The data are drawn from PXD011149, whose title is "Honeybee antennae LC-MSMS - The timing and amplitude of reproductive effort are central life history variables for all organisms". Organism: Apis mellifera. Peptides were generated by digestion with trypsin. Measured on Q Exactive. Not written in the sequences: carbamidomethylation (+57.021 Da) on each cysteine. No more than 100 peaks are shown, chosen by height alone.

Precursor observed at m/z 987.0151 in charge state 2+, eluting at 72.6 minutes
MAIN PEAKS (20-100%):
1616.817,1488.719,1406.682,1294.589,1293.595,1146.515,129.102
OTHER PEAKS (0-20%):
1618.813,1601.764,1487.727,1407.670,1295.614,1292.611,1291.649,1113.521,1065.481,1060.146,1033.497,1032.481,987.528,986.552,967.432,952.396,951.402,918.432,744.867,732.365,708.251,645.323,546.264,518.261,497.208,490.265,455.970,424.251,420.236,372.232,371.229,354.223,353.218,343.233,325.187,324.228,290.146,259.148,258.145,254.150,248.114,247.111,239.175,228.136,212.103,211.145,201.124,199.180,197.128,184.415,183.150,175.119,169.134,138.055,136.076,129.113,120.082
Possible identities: {"DLKPLLFNNWSVQQDR": "confident, 99%"}
PTMs: none
Molecular formula: C89H137N25O26
Error: -0.5 ppm
Share of listed intensity explained: 51%
Bond coverage: 11 of 15
Precursor neutral mass: 1972.016 Da
Explained peaks: 175.119 -> y1, 290.146 -> y2, 546.264 -> y4, 645.323 -> y5, 732.365 -> y6, 918.432 -> y7, 1032.481 -> y8, 1146.515 -> y9, 1293.595 -> y10, 1406.682 -> y11, 1616.817 -> y13, 201.124 -> a2, 183.150 -> int. PL-CO, 211.145 -> int. PL, 228.136 -> int. VQ, 324.228 -> int. PLL, 120.082 -> imm(F), 129.113 -> imm(R), 1294.589 -> y10 isotope